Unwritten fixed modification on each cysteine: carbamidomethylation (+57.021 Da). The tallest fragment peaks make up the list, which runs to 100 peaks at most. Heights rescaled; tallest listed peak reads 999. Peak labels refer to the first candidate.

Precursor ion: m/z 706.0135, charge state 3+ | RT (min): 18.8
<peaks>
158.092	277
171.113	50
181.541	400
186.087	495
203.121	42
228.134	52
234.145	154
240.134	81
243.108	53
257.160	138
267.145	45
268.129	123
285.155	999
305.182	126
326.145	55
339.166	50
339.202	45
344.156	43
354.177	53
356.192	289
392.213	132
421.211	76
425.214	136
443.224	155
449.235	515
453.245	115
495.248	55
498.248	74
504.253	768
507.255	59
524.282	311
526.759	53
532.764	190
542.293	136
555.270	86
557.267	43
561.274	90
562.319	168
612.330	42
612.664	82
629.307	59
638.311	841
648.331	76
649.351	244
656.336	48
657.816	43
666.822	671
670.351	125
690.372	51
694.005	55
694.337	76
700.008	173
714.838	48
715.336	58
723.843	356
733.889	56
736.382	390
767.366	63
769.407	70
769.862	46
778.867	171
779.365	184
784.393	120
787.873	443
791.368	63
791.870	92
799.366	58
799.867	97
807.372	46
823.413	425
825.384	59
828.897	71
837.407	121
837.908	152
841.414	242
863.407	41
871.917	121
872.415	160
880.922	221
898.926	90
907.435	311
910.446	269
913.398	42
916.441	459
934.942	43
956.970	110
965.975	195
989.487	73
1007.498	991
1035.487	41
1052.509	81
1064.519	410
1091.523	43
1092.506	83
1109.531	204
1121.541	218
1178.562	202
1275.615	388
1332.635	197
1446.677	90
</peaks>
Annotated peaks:
mz,ion
234.145,y2 +SK
305.182,y3 +A
392.213,y4 +S
449.235,y5 +G
562.319,y6 +I
649.351,y7 +S
736.382,y8 +S
823.413,y9 +S
910.446,y10 +S
1007.498,y11 +P
504.253,y11(2+)
1064.519,y12 +G
532.764,y12(2+)
1121.541,y13 +G
561.274,y13(2+)
1178.562,y14 +G
1275.615,y15 +P
638.311,y15(2+)
1332.635,y16 +G
666.822,y16(2+)
1446.677,y17 +N
723.843,y17(2+)
787.873,y18(2+) +Q
837.407,y19(2+) +V
880.922,y20(2+) +S
916.441,y21(2+) +A
965.975,y22(2+) +V
186.087,b2 +NA
285.155,b3 +V
356.192,b4 +A
443.224,b5 +S
542.293,b6 +V
670.351,b7 +Q
784.393,b8 +N
841.414,b9 +G
1052.509,b12 +PGG
1109.531,b13 +G
989.487,y11-H2O
495.248,y11-H2O(2+)
629.307,y15-H2O(2+)
657.816,y16-H2O(2+)
714.838,y17-H2O(2+)
715.336,y17-NH3(2+)
778.867,y18-H2O(2+)
779.365,y18-NH3(2+)
828.897,y19-NH3(2+)
871.917,y20-H2O(2+)
872.415,y20-NH3(2+)
907.435,y21-H2O(2+)
956.970,y22-H2O(2+)
267.145,b3-H2O
268.129,b3-NH3
339.166,b4-NH3
425.214,b5-H2O
524.282,b6-H2O
767.366,b8-NH3
1035.487,b12-NH3
1091.523,b13-H2O
1092.506,b13-NH3
158.092,a2
257.160,a3
700.008,precursor-H2O(3+)
171.113,internal AV
228.134,internal VQ
243.108,internal QN
326.145,internal NGPG
837.908,y19(2+) M+1
Leading candidate: NAVASVQNGPGGGPSSSSIGSASK
Match confidence: 0.99
Formula: C85H142N28O35 | Theoretical neutral mass: 2115.0192 Da | Mass error: -0.3 ppm | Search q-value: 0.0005 | Precursor neutral mass: 2115.019 Da

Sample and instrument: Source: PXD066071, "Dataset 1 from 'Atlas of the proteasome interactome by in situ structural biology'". Derived from Homo sapiens. Experimental condition: treatment: in situ SDA crosslinking with UV; fraction: SEC fraction 8. The protease used was trypsin. Measured on Orbitrap Eclipse.